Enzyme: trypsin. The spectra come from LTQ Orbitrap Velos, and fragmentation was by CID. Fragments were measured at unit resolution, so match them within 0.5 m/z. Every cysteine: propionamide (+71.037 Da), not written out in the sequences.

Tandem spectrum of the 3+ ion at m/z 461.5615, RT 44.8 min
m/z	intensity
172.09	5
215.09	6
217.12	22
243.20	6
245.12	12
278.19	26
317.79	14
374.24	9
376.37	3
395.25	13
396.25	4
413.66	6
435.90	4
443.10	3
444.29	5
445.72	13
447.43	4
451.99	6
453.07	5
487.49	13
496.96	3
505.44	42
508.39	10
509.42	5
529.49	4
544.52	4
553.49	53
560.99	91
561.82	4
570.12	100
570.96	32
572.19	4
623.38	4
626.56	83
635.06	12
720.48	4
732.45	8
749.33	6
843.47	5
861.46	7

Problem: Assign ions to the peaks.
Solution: y2 +MK (278.19) | y8 2+ (505.44) | y9 2+ +E (570.12) | y10 2+ +L (626.56) | b2 +ML (245.12) | b3 +E (374.24) | b9 2+ (553.49) | y6-NH3 (732.45) | y9-H2O 2+ (560.99) | a2 (217.12) | y5 2+ or b5 2+ (317.79)

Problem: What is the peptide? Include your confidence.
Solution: MLEPYDLKDMK
Confidence in the match: 0.99

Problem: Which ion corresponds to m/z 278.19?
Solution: m/z 278.19 is y2: the last 2 residues (MK), charge 1+.